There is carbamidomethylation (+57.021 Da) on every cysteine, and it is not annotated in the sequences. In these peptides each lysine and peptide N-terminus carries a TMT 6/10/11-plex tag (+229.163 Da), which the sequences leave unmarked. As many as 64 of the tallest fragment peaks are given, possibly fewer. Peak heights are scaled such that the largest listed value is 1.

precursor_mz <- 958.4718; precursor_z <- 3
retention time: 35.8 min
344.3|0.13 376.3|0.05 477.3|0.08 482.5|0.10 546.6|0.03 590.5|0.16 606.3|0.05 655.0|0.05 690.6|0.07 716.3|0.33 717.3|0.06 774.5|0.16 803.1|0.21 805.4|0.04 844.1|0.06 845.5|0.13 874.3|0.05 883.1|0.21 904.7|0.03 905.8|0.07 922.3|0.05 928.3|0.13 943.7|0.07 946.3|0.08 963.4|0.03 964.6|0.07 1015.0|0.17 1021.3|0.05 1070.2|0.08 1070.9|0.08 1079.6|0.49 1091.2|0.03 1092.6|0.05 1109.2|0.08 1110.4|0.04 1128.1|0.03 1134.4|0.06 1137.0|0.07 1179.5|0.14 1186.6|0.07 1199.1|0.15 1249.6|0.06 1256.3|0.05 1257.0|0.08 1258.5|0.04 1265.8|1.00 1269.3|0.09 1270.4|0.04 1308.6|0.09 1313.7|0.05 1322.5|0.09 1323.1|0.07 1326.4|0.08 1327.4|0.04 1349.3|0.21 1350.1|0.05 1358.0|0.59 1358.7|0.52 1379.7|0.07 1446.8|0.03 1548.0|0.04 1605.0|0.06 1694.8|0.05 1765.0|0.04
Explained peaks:
mz,ion
376.3,y1 +K
477.3,y2 +T
606.3,y3 +E
963.4,y4 +K
482.5,y4^2
1092.6,y5 +E
1179.5,y6 +S
590.5,y6^2
1308.6,y7 +E
1379.7,y8 +A
803.1,y11^2 +GPA
883.1,y12^2 +C
964.6,y13^2 +Y
1015.0,y14^2 +T
1079.6,y15^2 +E
1137.0,y16^2 +D
1265.8,y18^2 +PC
844.1,y18^3
344.3,b1 +N
716.3,b4 +PCD
845.5,b5 +E
946.3,b6 +T
1109.2,b7 +Y
1269.3,b8 +C
1326.4,b9 +G
1134.4,b16^2
1199.1,b17^2 +E
1249.6,b18^2 +T
1128.1,y16-18^2
928.3,b6-18
774.5,y10^2 or b12-18^2
1070.9,y15-17^2 or y15-18^2
717.3,b4 13C
1270.4,b8 13C
1327.4,b9 13C
Leading candidate: NPCDETYCGPAAESEKETK
Estimated confidence: 99%
Could also be: none in contention
Modifications: only the fixed ones | Monoisotopic mass: 2872.3828 Da | Precursor mass error: +3.8 ppm | Share of listed intensity explained: 64% | Bonds covered: 16 of 18 | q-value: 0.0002 | Protein's organism: Homo sapiens | Residues the ladder does not order: P2-C3, P10-A11

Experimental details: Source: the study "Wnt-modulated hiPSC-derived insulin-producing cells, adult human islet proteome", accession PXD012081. Source species: Homo sapiens. Conditions of this sample: run type: fraction series; material: hiPSC-derived pancreatic endocrine cells and adult pancreatic islets (mixed in TMT pool); extract: basic pH reversed-phase peptide fraction. Peptides were generated by digestion with trypsin. Acquisition: CID on Orbitrap Fusion. Fragment tolerance: 0.5 m/z.